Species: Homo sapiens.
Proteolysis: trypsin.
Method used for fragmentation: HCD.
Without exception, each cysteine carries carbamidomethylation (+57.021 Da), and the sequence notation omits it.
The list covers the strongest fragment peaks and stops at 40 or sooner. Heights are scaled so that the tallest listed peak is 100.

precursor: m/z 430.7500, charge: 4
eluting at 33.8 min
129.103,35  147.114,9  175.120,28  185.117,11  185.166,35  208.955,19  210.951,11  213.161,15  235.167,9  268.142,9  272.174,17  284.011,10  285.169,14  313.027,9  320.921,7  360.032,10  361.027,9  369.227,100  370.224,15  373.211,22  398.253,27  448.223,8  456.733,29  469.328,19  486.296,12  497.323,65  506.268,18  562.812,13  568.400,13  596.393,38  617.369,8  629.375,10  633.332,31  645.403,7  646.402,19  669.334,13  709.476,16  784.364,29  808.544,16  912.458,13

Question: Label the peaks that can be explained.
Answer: 175.120 -> y1 +R, 272.174 -> y2 +P, 369.227 -> y3 +P, 185.117 -> y3++, 669.334 -> y6 +NGE, 784.364 -> y7 +D, 912.458 -> y8 +K, 456.733 -> y8++, 506.268 -> y9++ +V, 562.812 -> y10++ +L, 285.169 -> b2 +QR, 398.253 -> b3 +L, 497.323 -> b4 +V, 596.393 -> b5 +V, 709.476 -> b6 +L, 808.544 -> b7 +V, 448.223 -> y8-NH3++, 268.142 -> b2-NH3, 469.328 -> a4, 568.400 -> a5, 185.166 -> internal LV-CO, 213.161 -> internal LV

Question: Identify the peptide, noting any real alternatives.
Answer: QRLVVLVKDNGEPPR
Confidence: highly likely, 90%
Alternatives: n/a

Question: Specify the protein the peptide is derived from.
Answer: Protocadherin beta-16 (PCDHB16, Q9NRJ7), residues 638 to 652; the same sequence is also encoded elsewhere (other genes: 2).

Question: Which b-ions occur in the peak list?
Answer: b2, b3, b4, b5, b6 and b7.

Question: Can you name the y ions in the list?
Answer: y1, y2, y3, y6, y7, y8, y9 and y10.

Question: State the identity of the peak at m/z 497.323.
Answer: m/z 497.323 is b4: the first 4 residues (QRLV), charge 1+.